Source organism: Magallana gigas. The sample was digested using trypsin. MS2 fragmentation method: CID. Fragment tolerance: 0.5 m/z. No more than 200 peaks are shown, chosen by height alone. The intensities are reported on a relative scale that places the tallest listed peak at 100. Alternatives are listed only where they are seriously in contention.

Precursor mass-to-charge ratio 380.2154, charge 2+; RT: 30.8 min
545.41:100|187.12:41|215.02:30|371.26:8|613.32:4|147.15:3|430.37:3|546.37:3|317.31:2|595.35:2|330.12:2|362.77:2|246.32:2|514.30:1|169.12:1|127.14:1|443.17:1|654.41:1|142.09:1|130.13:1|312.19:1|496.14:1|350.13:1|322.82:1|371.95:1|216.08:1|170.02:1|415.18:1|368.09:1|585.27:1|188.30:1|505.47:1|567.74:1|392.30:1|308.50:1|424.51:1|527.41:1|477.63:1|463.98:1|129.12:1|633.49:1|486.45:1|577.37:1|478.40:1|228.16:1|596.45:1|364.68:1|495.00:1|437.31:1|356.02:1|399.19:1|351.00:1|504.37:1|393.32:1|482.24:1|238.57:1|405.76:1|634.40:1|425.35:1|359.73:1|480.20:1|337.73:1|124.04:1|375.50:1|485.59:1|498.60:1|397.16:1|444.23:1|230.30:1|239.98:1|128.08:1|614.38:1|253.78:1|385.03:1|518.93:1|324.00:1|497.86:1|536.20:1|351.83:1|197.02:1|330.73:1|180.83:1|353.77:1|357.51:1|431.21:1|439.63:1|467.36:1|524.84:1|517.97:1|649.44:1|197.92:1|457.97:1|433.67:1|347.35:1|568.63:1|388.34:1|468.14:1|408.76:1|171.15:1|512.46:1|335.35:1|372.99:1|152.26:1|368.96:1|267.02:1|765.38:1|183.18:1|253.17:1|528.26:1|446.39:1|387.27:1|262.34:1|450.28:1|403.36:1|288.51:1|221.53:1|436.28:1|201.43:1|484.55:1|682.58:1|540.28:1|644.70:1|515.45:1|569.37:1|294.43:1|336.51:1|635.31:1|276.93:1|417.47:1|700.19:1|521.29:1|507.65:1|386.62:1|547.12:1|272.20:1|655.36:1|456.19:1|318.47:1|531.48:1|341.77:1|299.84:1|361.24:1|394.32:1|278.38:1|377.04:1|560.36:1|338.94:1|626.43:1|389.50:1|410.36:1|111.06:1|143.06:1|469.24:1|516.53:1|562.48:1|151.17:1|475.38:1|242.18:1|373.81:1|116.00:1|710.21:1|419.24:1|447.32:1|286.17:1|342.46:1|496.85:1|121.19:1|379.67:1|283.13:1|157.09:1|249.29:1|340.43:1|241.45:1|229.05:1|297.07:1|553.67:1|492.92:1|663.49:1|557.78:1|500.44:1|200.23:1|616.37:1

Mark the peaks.
147.15 = y1; 317.31 = y3; 430.37 = y4; 545.41 = y5; 215.02 = b2; 613.32 = b6; 187.12 = a2; 371.26 = precursor-H2O^2+; 431.21 = y4 iso1; 546.37 = y5 iso1; 614.38 = b6 iso1

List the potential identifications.
1. DVDLAVK (98%)

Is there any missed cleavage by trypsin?
No site was missed.

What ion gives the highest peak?
For m/z 545.41, the assignment is y5: the last 5 residues (DLAVK), charge 1+.

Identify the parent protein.
Aldehyde dehydrogenase domain-containing protein (A0A8W8J937), residues 84 to 90 (shared; other genes: 8).